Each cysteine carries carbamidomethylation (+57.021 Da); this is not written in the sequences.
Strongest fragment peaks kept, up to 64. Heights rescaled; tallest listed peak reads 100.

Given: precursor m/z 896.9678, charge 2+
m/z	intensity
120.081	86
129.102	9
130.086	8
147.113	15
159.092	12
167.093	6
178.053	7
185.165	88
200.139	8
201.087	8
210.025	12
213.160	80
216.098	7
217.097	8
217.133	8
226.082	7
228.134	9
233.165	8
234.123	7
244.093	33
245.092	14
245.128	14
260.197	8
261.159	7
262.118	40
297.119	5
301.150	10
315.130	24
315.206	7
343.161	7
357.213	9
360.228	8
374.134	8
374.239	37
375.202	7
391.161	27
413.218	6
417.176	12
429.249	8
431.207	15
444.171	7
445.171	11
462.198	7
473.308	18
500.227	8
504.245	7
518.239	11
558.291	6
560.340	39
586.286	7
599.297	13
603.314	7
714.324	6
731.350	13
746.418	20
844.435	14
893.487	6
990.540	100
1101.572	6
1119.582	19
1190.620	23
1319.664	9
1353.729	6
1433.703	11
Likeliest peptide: VLFNEAEPFWSVNIK
Chance of being right: 99%
Theoretical neutral mass: 1791.9196 Da
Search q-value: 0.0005
Precursor neutral mass: 1791.921 Da
Labelled peaks:
* 120.081 = imm F
* 129.102 = y1-18
* 130.086 = y1-17
* 147.113 = y1
* 159.092 = imm W
* 185.165 = a2
* 200.139 = internal-NI-28
* 201.087 = internal-EA
* 213.160 = b2
* 216.098 = internal-NE-28
* 217.133 = internal-PF-28
* 226.082 = internal-NE-18
* 228.134 = internal-NI
* 233.165 = internal-LF-28
* 234.123 = internal-FN-28
* 244.093 = internal-NE
* 245.128 = internal-PF
* 260.197 = y2
* 261.159 = internal-LF
* 262.118 = internal-FN
* 297.119 = internal-NEA-18
* 301.150 = internal-SVN
* 315.130 = internal-NEA
* 357.213 = y3-17
* 360.228 = b3
* 374.239 = y3
* 375.202 = internal-LFN
* 391.161 = internal-FNE
* 431.207 = internal-PFW
* 444.171 = internal-NEAE
* 462.198 = internal-FNEA
* 473.308 = y4
* 504.245 = internal-LFNE
* 518.239 = internal-PFWS
* 560.340 = y5
* 586.286 = b5-17
* 603.314 = b5
* 731.350 = internal-PFWSVN
* 746.418 = y6
* 893.487 = y7
* 990.540 = y8
* 1101.572 = y9-18
* 1119.582 = y9
* 1190.620 = y10
* 1319.664 = y11
* 1433.703 = y12

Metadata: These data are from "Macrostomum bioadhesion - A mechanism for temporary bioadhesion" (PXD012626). Organism: Macrostomum lignano. The sample: strain: DV1; material: adhesive footprints. The peptides result from digestion with trypsin. Precursors were fragmented using HCD; instrument: Q Exactive.